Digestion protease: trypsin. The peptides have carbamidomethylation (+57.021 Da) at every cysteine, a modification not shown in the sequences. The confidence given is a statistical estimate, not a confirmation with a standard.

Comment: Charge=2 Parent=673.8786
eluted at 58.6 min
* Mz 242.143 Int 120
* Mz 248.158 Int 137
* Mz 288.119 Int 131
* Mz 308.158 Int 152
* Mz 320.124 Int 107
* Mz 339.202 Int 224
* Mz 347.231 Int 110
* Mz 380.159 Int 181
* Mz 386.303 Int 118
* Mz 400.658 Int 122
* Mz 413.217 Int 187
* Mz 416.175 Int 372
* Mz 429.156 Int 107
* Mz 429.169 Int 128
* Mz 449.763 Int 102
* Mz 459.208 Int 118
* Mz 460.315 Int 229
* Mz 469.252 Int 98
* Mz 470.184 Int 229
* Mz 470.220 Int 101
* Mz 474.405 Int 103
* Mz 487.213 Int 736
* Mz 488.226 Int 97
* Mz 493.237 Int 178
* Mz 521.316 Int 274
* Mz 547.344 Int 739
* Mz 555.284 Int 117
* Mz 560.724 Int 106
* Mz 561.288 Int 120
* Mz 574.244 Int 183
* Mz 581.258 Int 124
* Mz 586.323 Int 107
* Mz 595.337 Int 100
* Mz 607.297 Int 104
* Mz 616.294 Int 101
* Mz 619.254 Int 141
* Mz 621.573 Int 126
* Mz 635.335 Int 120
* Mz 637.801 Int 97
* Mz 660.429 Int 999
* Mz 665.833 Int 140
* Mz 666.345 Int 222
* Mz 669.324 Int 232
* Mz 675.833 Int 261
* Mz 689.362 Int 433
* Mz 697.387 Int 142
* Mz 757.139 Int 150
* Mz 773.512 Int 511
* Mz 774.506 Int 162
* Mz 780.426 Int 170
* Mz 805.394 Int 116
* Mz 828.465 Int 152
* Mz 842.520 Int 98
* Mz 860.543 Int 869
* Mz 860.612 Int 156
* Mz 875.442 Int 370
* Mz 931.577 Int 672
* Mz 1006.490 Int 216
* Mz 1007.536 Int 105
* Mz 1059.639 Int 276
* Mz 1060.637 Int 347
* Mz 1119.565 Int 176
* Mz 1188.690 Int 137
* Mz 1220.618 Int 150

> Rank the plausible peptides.
SAEQASILSLVTK - 99%

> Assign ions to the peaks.
248.158 is y2 | 288.119 is b3 | 347.231 is y3 | 416.175 is b4 | 460.315 is y4 | 470.184 is b5-NH3 | 487.213 is b5 | 521.316 is y10-H2O^2+ | 547.344 is y5 | 574.244 is b6 | 586.323 is y11-NH3^2+ | 660.429 is y6 | 669.324 is b7-H2O | 773.512 is y7 | 842.520 is y8-H2O | 860.543 is y8 | 931.577 is y9 | 1059.639 is y10 | 1060.637 is y10 isotope | 1188.690 is y11

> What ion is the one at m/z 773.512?
m/z 773.512, ion y7, the last 7 residues (ILSLVTK), charge 1+.

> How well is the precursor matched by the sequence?
Error in ppm: -2.0 (calculated m/z 673.8799).

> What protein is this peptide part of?
Interleukin enhancer-binding factor 2 (ILF2, Q12905), residues 68 to 80.